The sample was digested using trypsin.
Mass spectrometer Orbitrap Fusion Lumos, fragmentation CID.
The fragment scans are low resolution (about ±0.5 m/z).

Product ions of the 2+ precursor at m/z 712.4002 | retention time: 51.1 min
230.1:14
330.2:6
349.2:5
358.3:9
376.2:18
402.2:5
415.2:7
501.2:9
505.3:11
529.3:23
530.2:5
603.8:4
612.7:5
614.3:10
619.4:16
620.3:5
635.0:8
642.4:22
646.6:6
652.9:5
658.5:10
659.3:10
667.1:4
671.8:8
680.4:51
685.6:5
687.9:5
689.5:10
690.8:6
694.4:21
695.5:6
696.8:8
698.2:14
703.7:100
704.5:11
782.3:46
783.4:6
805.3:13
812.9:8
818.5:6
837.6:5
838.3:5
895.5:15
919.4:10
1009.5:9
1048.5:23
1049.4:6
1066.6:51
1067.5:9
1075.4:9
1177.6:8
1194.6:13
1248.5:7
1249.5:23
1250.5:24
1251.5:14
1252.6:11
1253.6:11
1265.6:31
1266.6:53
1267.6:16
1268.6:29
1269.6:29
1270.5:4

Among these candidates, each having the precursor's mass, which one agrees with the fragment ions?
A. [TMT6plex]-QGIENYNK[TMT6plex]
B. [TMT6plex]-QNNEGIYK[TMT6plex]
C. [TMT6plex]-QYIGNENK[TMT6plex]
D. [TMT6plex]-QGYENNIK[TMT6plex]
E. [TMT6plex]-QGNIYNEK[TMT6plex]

E.

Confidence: confident, 99%
Identified fragments:
| m/z | ion |
|---|---|
| 703.7 | p-H2O++ |
| 1066.6 | y_7 |
| 782.3 | y_4 |
| 529.3 | b_3 |
| 1048.5 | b_7 |
| 642.4 | b_4 |
| 376.2 | y_1 |
| 619.4 | y_3 |
| 895.5 | y_5 |
| 805.3 | b_5 |
| 505.3 | y_2 |
| 919.4 | b_6 |
| 1009.5 | y_6 |
| 1067.5 | y_7 M+1 |
| 501.2 | a_3 |
| 358.3 | b_1 or y_1-H2O |
| 415.2 | b_2 |
| 783.4 | y_4 M+1 |
| 1049.4 | b_7 M+1 |
| 330.2 | a_1 |
| 530.2 | b_3 M+1 |
| 620.3 | y_3 M+1 |